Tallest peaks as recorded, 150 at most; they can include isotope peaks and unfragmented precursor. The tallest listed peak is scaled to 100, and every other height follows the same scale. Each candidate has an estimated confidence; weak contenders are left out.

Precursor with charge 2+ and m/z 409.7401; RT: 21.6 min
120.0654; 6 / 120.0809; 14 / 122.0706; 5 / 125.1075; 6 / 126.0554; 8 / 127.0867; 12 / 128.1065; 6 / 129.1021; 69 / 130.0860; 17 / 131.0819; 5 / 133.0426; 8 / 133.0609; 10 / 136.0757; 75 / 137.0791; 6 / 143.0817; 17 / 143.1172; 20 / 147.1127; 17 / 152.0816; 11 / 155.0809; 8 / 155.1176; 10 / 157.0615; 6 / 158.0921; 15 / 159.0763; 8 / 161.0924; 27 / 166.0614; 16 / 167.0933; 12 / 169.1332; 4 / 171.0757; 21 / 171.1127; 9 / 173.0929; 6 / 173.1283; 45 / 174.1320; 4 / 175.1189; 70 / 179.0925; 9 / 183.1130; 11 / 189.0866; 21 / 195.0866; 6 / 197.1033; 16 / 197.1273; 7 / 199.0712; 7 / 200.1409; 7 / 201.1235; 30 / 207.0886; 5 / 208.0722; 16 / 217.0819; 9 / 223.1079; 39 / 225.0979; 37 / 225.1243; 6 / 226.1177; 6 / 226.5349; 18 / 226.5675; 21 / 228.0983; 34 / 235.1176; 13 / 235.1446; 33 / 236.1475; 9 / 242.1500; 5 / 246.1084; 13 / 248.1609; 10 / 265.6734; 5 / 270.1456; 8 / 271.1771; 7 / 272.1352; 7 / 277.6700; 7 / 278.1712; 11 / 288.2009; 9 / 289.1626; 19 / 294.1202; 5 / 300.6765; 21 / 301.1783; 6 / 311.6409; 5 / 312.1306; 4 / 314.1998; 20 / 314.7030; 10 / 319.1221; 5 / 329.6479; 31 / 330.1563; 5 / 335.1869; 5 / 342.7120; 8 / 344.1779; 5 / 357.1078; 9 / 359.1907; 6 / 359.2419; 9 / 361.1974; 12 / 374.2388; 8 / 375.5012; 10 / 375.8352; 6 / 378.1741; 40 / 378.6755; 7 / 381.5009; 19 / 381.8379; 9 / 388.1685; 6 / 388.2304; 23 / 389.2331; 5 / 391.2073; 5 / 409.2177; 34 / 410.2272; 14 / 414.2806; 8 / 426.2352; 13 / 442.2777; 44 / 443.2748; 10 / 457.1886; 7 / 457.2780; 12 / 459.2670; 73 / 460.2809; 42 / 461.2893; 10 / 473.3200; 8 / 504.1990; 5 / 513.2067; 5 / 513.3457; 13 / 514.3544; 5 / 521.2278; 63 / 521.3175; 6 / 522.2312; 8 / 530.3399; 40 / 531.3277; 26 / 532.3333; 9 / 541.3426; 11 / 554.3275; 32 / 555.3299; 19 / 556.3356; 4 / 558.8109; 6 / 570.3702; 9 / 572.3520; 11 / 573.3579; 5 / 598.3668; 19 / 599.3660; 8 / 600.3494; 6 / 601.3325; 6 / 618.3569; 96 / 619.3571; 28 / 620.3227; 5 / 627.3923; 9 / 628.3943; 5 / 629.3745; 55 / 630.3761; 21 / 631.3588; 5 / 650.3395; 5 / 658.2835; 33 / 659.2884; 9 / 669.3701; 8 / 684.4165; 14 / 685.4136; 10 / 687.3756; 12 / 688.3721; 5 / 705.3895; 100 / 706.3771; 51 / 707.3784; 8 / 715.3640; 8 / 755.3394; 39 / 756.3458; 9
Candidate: LSSATAIR (confidence 0.99)
Calculated mass: 817.4658 Da
Mass error: -0.1 ppm
Matched intensity: 27%
Backbone bonds with an ion: 7 of 7
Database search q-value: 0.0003
Source protein: tRNA(Met) cytidine acetate ligase (tmcAL, H9UEY4)
Location: 201-208
Organism: Fervidobacterium pennivorans
Measured neutral mass: 817.466 Da
Marked peaks: 158.09 [y1-NH3], 173.13 [a2], 174.13 [a2 13C], 175.12 [y1], 183.11 [b2-H2O], 201.12 [b2], 228.10 [int(SSA-H2O)], 246.11 [int(SSA)], 270.15 [b3-H2O], 271.18 [y2-NH3], 288.20 [y2], 300.68 [y6-H2O(2+)], 301.18 [y6-H2O(2+) 13C], 359.19 [b4], 359.24 [y3], 442.28 [y4-H2O], 460.28 [y4], 531.33 [y5], 532.33 [y5 13C], 600.35 [y6-H2O], 601.33 [y6-NH3], 618.36 [y6], 619.36 [y6 13C], 687.38 [y7-H2O], 705.39 [y7]
Further peaks fit a co-eluting peptide: RLTAVGPGGLKR, 3+, precursor 408.92. Ions: 473.32 [y4], 530.34 [y5], 541.34 [b5], 598.37 [b6], 627.39 [y6], 684.42 [y7]

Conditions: The sample was taken from Fervidobacterium pennivorans DSM 9078. The sample: strain: DSM 9078; genome: CP003260. Digestion protease: trypsin. Instrument: Orbitrap Exploris 480.